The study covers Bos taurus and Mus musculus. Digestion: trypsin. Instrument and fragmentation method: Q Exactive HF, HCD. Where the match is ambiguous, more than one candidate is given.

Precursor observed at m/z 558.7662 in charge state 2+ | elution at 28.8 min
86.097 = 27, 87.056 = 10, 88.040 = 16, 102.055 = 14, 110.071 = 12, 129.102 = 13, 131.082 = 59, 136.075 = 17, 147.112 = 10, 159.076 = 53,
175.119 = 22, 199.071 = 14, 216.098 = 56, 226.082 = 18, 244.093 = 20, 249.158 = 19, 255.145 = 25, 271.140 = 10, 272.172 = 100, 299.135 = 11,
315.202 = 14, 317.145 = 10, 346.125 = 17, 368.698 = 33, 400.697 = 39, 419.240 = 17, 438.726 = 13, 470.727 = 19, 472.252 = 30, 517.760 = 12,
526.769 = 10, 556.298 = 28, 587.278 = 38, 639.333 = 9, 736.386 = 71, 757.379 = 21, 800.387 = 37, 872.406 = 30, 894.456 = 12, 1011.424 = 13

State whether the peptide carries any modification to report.
Yes, as follows: oxidation on M6.

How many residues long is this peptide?
Residues: 10.

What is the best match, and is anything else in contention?
SAGTPM[+15.9949]HFPR
P(correct): 0.99

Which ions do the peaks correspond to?
175.119 [y(1)+]; 272.172 [y(2)+]; 419.240 [y(3)+]; 556.298 [y(4)+]; 800.387 [y(6)+]; 400.697 [y(6)++]; 159.076 [b(2)+]; 216.098 [b(3)+]; 317.145 [b(4)+]; 255.145 [y(2)-NH3+]; 639.333 [y(5)-CH4SO+]; 736.386 [y(6)-CH4SO+]; 368.698 [y(6)-CH4SO++]; 894.456 [y(8)-CH4SO+]; 470.727 [y(8)-H2O++]; 299.135 [b(4)-H2O+]; 131.082 [a(2)+]; 526.769 [prec-CH4SO++]; 110.071 [Imm-H]

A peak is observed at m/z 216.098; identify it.
That peak, m/z 216.098, is b(3)+: the first 3 residues (SAG), charge 1+.

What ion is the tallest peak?
That's y(2)+ at m/z 272.172, in other words the last 2 residues (PR), charge 1+.

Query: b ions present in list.
b2, b3 and b4.

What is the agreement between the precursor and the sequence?
Theory gives m/z 558.7664; the error is then -0.3 ppm.